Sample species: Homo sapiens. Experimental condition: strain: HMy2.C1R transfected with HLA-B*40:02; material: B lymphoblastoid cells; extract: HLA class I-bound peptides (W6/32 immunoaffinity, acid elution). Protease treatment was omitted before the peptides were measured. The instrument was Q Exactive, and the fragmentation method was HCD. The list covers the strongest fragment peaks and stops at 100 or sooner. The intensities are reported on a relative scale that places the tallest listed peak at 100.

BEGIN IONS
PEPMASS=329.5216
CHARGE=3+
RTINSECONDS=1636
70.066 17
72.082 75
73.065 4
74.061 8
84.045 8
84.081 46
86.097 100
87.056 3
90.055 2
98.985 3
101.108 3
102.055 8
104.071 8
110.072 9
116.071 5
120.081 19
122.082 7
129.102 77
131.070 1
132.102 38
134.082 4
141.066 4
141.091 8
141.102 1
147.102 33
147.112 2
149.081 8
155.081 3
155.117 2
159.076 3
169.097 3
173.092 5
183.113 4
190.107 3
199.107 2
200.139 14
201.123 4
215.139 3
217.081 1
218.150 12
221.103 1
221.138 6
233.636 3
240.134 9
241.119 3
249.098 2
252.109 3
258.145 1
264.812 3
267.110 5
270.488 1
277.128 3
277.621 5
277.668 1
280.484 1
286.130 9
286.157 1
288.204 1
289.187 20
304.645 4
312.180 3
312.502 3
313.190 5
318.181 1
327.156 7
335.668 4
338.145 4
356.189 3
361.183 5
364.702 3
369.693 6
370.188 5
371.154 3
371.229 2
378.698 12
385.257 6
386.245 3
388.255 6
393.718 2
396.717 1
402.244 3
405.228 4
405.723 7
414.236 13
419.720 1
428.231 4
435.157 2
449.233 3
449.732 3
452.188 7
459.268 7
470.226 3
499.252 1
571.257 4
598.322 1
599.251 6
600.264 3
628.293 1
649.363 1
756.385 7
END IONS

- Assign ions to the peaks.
  132.102 y1 | 258.145 b2 | 386.245 b3 | 756.385 b7 | 378.698 b7++ | 428.231 b8++ | 240.134 b2-H2O | 241.119 b2-NH3 | 233.636 b4-NH3++ | 369.693 b7-H2O++ | 370.188 b7-NH3++ | 419.720 b8-NH3++ | 101.108 a1 | 371.154 int(PGSE) | 470.226 int(PGSEV) | 70.066 imm. P | 72.082 imm. V | 84.045 imm. E-H2O | 84.081 imm. K-NH3 | 86.097 imm. L/I | 102.055 imm. E

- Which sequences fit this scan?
  KEKPGSEVL, 0.85
Probably mixed in: AEHNFVAKA, charge 3, m/z 329.51; its peaks: 90.055 y1 | 218.150 y2 | 289.187 y3 | 338.145 b3 | 388.255 y4 | 452.188 b4 | 649.363 y6